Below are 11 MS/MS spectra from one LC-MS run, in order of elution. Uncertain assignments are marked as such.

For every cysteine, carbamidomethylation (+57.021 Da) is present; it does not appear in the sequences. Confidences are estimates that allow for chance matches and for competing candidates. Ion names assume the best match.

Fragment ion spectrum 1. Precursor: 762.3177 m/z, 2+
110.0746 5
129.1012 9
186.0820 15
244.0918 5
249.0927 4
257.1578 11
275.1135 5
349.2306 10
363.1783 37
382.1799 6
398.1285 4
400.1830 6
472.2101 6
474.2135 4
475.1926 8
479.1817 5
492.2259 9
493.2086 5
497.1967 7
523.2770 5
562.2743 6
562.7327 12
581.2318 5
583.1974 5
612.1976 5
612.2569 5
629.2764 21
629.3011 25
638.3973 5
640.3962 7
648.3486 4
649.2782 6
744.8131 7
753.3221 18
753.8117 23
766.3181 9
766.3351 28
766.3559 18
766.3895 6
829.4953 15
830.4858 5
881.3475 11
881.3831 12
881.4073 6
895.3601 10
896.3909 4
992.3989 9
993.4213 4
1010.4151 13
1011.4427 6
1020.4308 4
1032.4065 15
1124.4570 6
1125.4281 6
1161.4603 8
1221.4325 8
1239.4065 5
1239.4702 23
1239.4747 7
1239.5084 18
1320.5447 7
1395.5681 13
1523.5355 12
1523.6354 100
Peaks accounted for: 1523.6354 precursor+, 363.1783 y3+, 766.3351 y6+, 753.8117 precursor-NH3++, 629.2764 y5+, 753.3221 precursor-H2O++, 1032.4065 b10+, 1010.4151 y8+, 1395.5681 y12+, 562.7327 y9++, 881.3831 y7+, 895.3601 b9+, 992.3989 y8-H2O+, 492.2259 y4+, 1161.4603 b11+, 475.1926 y4-NH3+, 497.1967 b6-NH3+, 1320.5447 y11-H2O+, 1239.4747 y10+, 1124.4570 y9+, 400.1830 b5+, 581.2318 b11++, 612.2569 y5-NH3+, 474.2135 y4-H2O+
Interpretation: AGGVDNEDHHEGMR [99%]

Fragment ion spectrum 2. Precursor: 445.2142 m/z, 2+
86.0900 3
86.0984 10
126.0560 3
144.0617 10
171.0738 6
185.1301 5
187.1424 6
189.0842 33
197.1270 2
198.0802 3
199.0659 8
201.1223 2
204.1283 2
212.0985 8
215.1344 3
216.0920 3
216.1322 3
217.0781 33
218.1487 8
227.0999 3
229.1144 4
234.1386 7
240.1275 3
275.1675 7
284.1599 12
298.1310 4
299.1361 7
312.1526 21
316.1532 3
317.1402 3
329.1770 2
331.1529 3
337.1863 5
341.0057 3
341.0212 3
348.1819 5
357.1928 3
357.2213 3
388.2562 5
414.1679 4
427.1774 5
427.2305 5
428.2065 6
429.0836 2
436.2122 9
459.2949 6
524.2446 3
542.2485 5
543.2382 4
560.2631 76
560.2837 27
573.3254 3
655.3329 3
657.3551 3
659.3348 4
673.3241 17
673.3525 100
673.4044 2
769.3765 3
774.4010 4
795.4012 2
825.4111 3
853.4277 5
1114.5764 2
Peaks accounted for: 673.3525 y6+, 560.2631 y5+, 217.0781 b2+, 189.0842 a2+, 312.1526 b3-H2O+, 86.0984 immonium L/I, 436.2122 precursor-H2O++, 299.1361 internal PNS, 428.2065 y4-NH3+, 542.2485 b5+, 348.1819 y3+, 427.1774 b4-H2O+, 427.2305 y4-H2O+, 543.2382 y5-NH3+, 774.4010 y7+, 216.1322 y2-H2O+, 655.3329 y6-H2O+, 524.2446 b5-H2O+
Interpretation: DTIDPNSK [90%]

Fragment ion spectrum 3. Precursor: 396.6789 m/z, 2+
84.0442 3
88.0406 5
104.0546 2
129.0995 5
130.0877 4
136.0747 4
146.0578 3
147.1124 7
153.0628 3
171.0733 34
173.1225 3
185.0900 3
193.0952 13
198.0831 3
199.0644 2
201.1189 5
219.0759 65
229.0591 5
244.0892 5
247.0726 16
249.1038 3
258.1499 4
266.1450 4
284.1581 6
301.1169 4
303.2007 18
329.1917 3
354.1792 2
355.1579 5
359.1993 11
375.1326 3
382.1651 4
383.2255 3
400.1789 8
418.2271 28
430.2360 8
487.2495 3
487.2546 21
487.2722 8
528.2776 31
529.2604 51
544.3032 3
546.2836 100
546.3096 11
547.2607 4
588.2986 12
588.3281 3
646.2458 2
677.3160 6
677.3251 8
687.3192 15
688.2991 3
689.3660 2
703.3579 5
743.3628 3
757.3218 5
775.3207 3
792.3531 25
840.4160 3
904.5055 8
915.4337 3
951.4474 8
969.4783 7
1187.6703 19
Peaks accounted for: 546.2836 y5+, 219.0759 a2+, 529.2604 y5-NH3+, 528.2776 y5-H2O+, 418.2271 y4+, 792.3531 precursor+, 303.2007 y3+, 247.0726 b2+, 677.3251 y6+, 400.1789 internal QDGV, 147.1124 y1+, 88.0406 a1+, 244.0892 internal QD, 130.0877 y1-NH3+, 84.0442 immonium Q-NH3, 375.1326 b3+, 646.2458 b6+
Interpretation: DMQDGVK [98%]

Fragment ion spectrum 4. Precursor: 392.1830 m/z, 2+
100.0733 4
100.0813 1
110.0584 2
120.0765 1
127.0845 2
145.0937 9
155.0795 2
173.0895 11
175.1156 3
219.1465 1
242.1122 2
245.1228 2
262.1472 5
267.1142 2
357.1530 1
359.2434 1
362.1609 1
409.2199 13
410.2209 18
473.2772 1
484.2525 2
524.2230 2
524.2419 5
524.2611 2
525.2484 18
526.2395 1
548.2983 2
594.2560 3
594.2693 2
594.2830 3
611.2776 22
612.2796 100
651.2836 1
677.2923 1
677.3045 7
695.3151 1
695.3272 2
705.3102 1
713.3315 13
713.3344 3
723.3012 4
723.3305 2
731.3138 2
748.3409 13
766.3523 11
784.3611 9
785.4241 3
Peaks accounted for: 611.2776 y5+, 409.2199 y3+, 173.0895 b2+, 145.0937 a2+, 262.1472 y2+, 524.2419 y4+, 594.2560 y5-NH3+, 175.1156 y1+, 242.1122 b3-H2O+, 155.0795 b2-H2O+, 245.1228 y2-NH3+, 120.0765 immonium F
Interpretation: ATSDFSR [99%]

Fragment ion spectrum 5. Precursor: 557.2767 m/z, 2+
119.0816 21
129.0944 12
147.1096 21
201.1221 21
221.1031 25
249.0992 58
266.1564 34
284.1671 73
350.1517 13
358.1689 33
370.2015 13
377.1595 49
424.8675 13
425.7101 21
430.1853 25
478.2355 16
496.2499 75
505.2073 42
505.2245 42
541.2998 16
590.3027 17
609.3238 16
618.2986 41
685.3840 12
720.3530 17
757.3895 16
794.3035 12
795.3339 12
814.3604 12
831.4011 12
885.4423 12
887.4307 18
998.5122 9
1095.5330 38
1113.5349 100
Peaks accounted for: 1113.5349 precursor+, 496.2499 y4+, 284.1671 y2+, 249.0992 b2+, 377.1595 b3+, 505.2073 b4+, 618.2986 b5+, 221.1031 a2+, 590.3027 a5+, 478.2355 y4-H2O+, 609.3238 y5+
Interpretation: [Gln->pyro-Glu]-QHQQIPDHK [90%]

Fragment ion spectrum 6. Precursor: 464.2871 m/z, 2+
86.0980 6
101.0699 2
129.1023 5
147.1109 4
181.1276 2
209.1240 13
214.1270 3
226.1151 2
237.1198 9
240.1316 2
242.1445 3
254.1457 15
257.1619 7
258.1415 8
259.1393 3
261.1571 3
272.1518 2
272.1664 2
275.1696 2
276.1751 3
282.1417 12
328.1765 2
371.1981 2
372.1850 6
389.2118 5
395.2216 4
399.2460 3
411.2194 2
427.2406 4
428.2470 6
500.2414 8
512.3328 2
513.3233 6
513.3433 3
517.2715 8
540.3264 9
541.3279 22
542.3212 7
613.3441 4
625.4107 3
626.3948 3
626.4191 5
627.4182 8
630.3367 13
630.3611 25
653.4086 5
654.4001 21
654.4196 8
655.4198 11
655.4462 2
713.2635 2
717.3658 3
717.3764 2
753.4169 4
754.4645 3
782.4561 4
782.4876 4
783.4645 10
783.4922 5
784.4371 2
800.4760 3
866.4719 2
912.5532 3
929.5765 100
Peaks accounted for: 540.3264 b5+, 258.1415 y2-NH3+, 257.1619 y2-H2O+, 86.0980 immonium L/I, 129.1023 y1-H2O+, 653.4086 b6+, 427.2406 b4+, 147.1109 y1+, 625.4107 a6+, 214.1270 b2+, 399.2460 a4+, 512.3328 a5+, 328.1765 b3+, 275.1696 y2+, 101.0699 immonium Q
Interpretation: GRNVLIQK [90%]

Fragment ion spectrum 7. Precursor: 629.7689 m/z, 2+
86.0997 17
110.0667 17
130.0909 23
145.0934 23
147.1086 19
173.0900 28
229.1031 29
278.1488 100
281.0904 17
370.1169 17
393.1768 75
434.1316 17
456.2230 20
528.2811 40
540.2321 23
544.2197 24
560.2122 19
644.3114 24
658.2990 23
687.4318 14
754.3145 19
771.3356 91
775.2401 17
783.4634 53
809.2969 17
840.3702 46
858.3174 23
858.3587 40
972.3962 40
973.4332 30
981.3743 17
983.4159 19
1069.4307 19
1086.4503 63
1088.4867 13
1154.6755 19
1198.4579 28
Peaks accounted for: 278.1488 y2+, 771.3356 y6+, 393.1768 y3+, 1086.4503 y9+, 840.3702 y7-H2O+, 858.3587 y7+, 972.3962 y8+, 173.0900 b2+, 145.0934 a2+, 754.3145 y6-NH3+, 147.1086 y1+, 1069.4307 y9-NH3+, 981.3743 b9+
Interpretation: ATNNSNTYDMK [99%]

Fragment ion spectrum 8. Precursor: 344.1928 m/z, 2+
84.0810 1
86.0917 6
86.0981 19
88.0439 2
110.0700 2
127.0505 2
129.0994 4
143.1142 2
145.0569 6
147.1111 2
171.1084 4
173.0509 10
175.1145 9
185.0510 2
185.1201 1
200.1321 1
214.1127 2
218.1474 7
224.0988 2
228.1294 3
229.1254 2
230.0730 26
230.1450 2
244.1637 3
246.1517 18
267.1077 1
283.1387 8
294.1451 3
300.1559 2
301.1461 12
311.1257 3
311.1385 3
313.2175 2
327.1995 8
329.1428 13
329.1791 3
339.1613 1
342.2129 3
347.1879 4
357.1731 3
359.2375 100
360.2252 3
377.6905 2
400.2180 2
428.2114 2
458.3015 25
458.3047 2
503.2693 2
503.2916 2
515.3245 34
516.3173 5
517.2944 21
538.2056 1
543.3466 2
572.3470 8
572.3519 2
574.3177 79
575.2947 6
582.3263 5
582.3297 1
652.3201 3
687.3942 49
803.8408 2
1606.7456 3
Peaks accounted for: 359.2375 y3+, 515.3245 y5+, 230.0730 b3+, 86.0981 immonium L/I, 246.1517 y2+, 329.1428 b4+, 301.1461 a4+, 173.0509 b2+, 175.1145 y1+, 327.1995 internal GGVL, 145.0569 a2+, 342.2129 y3-NH3+, 458.3047 y4+, 229.1254 y2-NH3+, 572.3519 y6+
Interpretation: DGGVLAR [99%]

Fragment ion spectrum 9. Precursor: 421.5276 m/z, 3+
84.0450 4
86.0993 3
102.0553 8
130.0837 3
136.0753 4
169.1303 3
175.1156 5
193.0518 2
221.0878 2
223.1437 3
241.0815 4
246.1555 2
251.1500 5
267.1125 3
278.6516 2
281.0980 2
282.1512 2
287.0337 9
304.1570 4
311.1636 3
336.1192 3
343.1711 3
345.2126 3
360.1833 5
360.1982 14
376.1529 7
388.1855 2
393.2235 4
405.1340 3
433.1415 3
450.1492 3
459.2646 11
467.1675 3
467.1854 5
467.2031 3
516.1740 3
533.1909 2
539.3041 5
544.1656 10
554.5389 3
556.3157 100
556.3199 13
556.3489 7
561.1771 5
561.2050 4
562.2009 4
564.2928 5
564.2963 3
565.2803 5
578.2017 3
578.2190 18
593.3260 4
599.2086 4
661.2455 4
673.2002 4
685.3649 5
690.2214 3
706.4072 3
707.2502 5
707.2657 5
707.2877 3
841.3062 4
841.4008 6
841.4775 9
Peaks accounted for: 578.2190 b5+, 360.1982 y3+, 556.3199 y5+, 459.2646 y4+, 102.0553 immonium E, 685.3649 y6+, 539.3041 y5-NH3+, 175.1156 y1+, 707.2657 b6+, 561.2050 b5-NH3+, 136.0753 immonium Y, 84.0450 immonium E-H2O, 343.1711 y3-NH3+, 336.1192 b3+, 433.1415 b4-NH3+, 221.0878 b2+, 246.1555 y2+
Interpretation: YGDNQEPVNAR [99%]

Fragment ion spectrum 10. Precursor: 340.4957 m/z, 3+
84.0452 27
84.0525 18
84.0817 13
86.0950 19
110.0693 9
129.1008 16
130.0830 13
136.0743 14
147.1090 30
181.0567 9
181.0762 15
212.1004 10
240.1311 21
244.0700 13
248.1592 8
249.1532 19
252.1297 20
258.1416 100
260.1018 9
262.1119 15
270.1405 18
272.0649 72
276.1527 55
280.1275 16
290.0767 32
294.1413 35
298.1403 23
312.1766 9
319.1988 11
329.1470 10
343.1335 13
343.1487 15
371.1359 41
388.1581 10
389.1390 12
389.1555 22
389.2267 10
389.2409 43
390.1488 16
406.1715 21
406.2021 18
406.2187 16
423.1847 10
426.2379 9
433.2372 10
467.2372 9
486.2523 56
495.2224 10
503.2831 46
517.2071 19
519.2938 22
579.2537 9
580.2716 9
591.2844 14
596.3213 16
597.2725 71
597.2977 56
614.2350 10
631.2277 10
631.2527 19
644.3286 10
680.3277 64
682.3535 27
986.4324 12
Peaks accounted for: 258.1416 y2-H2O+, 486.2523 y4-NH3+, 276.1527 y2+, 503.2831 y4+, 389.2409 y3+, 371.1359 b3-H2O+, 290.0767 b2+, 84.0452 immonium E-H2O, 389.1555 b3+, 517.2071 b4+, 86.0950 immonium L/I, 631.2527 b5+, 129.1008 y1-H2O+, 84.0817 immonium K-NH3
Interpretation: ECVQNLEK [95%]

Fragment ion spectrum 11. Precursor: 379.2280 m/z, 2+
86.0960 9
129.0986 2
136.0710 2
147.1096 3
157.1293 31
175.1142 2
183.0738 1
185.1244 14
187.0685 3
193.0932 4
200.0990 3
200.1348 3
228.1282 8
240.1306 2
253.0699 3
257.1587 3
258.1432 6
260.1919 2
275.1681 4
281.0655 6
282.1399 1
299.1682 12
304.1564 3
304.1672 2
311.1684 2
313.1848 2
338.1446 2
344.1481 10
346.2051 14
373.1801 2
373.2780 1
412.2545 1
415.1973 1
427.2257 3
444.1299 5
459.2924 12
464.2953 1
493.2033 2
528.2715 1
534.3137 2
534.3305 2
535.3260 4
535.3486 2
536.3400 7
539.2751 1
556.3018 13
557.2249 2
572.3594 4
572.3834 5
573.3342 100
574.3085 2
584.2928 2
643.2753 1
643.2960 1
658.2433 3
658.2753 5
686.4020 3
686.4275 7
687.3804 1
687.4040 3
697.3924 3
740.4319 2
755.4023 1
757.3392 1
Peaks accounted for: 573.3342 y5+, 346.2051 y3+, 556.3018 y5-NH3+, 299.1682 b3+, 459.2924 y4+, 86.0960 immonium L/I, 686.4275 y6+, 258.1432 y2-NH3+, 275.1681 y2+, 257.1587 y2-H2O+, 427.2257 internal NLAQ, 313.1848 internal LAQ, 412.2545 b4+, 282.1399 b3-NH3+
Interpretation: AINLAQK [65%] / ALNLAQK [35%]
Mass alone cannot separate the I and L versions.

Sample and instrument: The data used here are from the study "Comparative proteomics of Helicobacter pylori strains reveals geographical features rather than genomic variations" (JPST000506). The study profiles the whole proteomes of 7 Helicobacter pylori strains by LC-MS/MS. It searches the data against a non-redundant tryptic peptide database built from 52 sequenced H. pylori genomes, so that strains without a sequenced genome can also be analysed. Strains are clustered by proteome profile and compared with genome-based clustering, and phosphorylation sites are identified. Sample conditions: organism: Helicobacter pylori. Proteolysis: trypsin.